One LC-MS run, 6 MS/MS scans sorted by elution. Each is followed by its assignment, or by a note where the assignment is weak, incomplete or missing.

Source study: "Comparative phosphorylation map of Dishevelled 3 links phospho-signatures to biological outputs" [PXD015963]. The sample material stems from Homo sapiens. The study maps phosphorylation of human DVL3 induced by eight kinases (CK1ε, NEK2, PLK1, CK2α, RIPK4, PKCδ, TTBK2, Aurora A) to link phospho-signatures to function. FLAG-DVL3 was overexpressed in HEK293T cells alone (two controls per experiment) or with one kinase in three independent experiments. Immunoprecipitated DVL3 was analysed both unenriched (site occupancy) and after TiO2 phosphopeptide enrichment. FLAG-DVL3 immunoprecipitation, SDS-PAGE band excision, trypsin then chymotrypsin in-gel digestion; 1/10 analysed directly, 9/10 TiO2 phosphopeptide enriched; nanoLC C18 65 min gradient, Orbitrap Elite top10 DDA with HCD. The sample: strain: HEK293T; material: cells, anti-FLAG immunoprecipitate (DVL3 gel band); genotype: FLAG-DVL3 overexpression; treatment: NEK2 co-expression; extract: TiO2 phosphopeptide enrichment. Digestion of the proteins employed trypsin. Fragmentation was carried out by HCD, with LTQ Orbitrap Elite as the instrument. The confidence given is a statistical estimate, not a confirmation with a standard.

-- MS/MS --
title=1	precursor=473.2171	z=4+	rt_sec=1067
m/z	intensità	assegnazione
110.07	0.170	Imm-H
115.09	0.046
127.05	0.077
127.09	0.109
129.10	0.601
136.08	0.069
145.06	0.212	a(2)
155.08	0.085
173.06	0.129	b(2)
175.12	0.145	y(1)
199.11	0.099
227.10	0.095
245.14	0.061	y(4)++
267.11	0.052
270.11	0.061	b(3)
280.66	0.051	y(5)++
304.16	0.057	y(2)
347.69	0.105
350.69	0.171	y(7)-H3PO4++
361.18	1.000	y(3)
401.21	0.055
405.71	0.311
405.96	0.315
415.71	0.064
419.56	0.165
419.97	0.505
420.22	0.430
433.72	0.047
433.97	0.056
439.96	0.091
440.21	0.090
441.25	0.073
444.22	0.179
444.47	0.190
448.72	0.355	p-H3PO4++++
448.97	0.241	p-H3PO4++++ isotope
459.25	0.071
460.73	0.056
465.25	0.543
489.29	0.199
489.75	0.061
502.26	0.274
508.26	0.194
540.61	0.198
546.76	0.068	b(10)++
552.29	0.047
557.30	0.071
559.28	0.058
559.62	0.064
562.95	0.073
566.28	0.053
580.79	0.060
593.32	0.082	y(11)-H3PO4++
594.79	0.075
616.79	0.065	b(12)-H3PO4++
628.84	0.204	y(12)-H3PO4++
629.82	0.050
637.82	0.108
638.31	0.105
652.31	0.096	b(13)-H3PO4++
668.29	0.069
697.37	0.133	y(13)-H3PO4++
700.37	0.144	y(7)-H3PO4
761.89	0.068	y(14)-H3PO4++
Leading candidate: DGPEHATRLN(+0.98)GT(+79.97)AKGER, 90%
Elemental formula: C73H121N26O31P | Theoretical neutral mass: 1888.8429 Da | Precursor mass error: -1.9 ppm | Bonds covered: 8 of 16 | Order not shown by the fragments: D1-G2, E4-N10, G11-T12

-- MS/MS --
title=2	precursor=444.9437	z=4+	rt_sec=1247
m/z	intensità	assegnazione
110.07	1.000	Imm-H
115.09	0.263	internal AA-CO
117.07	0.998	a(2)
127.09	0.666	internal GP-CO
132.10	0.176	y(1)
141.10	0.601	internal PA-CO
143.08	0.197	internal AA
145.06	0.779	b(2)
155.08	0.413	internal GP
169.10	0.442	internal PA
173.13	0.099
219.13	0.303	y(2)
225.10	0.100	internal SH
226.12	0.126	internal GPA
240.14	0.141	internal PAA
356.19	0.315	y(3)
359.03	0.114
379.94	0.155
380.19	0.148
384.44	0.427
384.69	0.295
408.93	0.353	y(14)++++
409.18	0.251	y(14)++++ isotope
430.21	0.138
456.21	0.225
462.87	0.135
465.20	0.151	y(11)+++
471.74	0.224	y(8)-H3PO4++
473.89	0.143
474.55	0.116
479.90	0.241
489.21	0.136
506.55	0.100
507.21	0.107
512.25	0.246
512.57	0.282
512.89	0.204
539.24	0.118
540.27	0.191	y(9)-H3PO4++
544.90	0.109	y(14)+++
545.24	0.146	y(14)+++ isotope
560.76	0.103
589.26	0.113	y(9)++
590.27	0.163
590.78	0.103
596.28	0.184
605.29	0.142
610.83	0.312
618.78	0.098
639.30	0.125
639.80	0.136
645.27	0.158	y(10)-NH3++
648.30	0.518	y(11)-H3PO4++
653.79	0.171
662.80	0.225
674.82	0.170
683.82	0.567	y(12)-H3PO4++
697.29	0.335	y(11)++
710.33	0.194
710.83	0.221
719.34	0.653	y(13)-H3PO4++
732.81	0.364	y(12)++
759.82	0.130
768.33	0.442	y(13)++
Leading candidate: SGPAASEHS(+79.97)HRSHHSL, 60%; else SGPAASEHSHRS(+79.97)HHSL, 40%

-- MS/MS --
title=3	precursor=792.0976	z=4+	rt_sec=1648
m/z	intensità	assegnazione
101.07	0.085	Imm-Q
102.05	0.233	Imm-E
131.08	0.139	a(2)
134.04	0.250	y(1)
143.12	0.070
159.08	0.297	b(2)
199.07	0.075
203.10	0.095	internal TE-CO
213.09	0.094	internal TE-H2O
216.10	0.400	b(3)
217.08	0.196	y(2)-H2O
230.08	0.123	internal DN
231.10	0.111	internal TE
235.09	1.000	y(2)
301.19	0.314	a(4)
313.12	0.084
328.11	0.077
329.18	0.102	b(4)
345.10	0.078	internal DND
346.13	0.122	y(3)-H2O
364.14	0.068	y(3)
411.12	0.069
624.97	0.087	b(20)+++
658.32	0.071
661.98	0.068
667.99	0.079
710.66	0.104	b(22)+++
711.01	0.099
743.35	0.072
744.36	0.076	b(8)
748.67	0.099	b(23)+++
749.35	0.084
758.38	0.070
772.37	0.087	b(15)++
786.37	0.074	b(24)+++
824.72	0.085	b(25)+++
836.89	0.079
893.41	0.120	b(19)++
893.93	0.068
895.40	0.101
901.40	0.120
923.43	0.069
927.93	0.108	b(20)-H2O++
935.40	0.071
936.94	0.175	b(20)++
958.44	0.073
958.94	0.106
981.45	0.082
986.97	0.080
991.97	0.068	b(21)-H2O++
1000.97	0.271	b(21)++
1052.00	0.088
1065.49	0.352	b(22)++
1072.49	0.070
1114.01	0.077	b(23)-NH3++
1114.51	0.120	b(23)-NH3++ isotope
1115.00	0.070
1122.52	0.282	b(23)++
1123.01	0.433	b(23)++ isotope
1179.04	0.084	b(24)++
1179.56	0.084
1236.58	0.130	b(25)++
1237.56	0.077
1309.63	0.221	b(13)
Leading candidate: TGGIGDSRPPSFHPHAGGGSQENLDNDTETD, 99%
Elemental formula: C129H193N41O53 | Theoretical neutral mass: 3164.3667 Da | Precursor mass error: -1.7 ppm | Bonds covered: 16 of 30 | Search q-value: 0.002 | Order not shown by the fragments: T1-G2, G5-R8, P9-H13, P14-H15, A16-G19, N26-T28

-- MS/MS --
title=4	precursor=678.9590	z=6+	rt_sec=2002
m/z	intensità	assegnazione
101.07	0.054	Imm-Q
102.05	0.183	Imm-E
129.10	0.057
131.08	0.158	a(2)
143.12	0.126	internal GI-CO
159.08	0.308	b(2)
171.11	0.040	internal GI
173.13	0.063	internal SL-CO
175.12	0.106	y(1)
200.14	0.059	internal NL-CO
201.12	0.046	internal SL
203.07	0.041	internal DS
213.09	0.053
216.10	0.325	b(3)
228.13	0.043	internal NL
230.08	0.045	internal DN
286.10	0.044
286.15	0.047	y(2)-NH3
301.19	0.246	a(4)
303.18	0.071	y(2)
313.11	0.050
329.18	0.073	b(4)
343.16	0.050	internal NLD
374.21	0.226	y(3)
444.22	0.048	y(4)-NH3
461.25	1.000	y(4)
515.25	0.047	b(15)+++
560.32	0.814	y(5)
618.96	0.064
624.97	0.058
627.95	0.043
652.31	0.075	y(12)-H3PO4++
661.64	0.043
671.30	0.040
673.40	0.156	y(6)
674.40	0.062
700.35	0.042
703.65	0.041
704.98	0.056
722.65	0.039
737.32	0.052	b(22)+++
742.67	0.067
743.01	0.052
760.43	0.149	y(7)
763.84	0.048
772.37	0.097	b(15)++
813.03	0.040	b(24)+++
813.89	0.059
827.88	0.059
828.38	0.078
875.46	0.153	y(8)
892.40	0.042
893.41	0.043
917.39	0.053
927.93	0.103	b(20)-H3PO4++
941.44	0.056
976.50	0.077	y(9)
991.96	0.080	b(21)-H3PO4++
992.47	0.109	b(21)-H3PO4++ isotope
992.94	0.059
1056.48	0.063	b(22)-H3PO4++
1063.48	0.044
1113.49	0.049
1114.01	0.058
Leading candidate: TGGIGDSRPPSFHPHAGGGS(+79.97)QENLDNDT(+79.97)ETDSLVSAQR picked at isotope +2, 55%; else TGGIGDS(+79.97)RPPSFHPHAGGGSQENLDNDT(+79.97)ETDSLVSAQR picked at isotope +2, 10%; else TGGIGDSRPPS(+79.97)FHPHAGGGSQENLDNDT(+79.97)ETDSLVSAQR picked at isotope +2, 10%; else TGGIGDSRPPSFHPHAGGGS(+79.97)QEN(+0.98)LDNDT(+79.97)ETDSLVSAQR picked at isotope +1, 10%

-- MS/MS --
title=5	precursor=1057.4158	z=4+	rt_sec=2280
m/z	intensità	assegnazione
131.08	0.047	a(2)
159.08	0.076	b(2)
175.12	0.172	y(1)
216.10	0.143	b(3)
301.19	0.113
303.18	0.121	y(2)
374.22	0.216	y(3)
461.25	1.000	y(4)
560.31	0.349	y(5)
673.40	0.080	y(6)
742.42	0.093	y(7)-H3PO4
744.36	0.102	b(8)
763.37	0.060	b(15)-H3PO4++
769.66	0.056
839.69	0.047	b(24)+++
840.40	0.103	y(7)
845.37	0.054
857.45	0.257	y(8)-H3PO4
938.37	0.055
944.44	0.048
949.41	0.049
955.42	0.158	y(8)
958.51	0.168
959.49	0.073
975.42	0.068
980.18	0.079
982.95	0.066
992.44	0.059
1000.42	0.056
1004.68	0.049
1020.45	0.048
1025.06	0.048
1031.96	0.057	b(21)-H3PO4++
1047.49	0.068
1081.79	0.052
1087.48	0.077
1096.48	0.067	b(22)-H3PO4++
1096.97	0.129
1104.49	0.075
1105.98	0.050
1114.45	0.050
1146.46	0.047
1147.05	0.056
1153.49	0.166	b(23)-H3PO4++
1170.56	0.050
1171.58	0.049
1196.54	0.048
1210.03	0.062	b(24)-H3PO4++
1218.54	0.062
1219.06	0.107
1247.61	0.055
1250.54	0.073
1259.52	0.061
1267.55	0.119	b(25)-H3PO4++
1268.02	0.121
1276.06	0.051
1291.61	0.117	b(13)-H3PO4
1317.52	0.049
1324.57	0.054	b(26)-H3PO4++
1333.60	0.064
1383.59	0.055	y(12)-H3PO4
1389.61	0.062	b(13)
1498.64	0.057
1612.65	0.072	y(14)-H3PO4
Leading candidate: TGGIGDSRPPS(+79.97)FHPHAGGGS(+79.97)QENLDNDT(+79.97)ETDS(+79.97)LVSAQR, 70%; else TGGIGDSRPPS(+79.97)FHPHAGGGS(+79.97)QENLDNDTET(+79.97)DS(+79.97)LVSAQR, 20%; else TGGIGDS(+79.97)RPPSFHPHAGGGS(+79.97)QENLDNDT(+79.97)ETDS(+79.97)LVSAQR, 5%

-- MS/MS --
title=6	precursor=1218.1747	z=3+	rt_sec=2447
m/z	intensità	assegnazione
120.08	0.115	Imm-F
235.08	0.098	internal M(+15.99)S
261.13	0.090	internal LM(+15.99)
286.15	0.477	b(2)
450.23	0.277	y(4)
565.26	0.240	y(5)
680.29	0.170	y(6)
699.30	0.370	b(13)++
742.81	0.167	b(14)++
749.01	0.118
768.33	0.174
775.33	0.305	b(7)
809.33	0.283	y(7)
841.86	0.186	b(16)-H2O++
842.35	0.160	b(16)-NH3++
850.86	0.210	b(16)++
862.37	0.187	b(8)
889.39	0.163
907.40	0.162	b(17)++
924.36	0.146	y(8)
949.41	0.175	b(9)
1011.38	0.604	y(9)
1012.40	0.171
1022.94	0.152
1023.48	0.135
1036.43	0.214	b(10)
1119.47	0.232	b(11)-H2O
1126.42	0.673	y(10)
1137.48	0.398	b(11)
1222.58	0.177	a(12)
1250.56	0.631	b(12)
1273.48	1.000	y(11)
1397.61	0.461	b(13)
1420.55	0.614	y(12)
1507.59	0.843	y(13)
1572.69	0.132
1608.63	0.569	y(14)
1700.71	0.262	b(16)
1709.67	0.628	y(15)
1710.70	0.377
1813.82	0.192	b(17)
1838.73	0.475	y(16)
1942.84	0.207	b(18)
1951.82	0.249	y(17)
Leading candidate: REPGGYDSSSTLM(+15.99)SSELETTSFFDSDEDDSTSR picked at isotope +1, 99%
Elemental formula: C148H223N39O67S | Theoretical neutral mass: 3650.4962 Da | Bonds covered: 23 of 32 | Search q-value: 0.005 | Order not shown by the fragments: R1-E2, P3-D7, S15-E16, S30-R33